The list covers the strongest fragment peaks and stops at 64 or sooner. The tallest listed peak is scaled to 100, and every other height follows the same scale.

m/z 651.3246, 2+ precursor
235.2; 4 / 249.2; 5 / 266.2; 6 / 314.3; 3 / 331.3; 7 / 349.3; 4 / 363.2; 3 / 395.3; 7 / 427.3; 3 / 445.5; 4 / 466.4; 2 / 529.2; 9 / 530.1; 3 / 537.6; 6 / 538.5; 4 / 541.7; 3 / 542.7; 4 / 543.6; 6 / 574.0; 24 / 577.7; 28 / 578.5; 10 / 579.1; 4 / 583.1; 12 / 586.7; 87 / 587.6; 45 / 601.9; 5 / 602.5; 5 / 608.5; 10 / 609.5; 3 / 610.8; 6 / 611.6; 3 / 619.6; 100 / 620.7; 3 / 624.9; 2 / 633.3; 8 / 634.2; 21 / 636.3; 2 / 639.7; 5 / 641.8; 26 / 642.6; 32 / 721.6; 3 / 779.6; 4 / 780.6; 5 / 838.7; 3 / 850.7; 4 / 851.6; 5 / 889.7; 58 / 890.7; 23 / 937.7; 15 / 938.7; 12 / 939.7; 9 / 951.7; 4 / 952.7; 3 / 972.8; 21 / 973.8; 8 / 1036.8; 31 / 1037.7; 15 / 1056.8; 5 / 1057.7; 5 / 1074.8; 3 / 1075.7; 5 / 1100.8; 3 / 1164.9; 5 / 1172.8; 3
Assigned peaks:
- y4, 466.4
- y5, 537.6
- y6, 608.5
- y7, 721.6
- y9, 889.7
- y10, 1036.8
- y11, 1164.9
- y11++, 583.1
- b2, 266.2
- b2-NH3, 249.2
- precursor-H2O++, 642.6
- y6 isotope, 609.5
- y9 isotope, 890.7
- y10 isotope, 1037.7
What it could be:
  HQM(ox)PALAAAGYR: 99%
Molecular formula: C56H88N18O16S | Intensity explained: 27% | Cleavages seen: 7 of 11

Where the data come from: The sample material stems from Selaginella moellendorffii. Recorded for this sample: run type: fraction series; material: green tissue; extract: native protein extract, size exclusion chromatography; fraction: SEC fraction 23. Proteolysis was carried out with trypsin. The instrument was Orbitrap Fusion Lumos. Expect fragment mass errors of up to 0.5 m/z.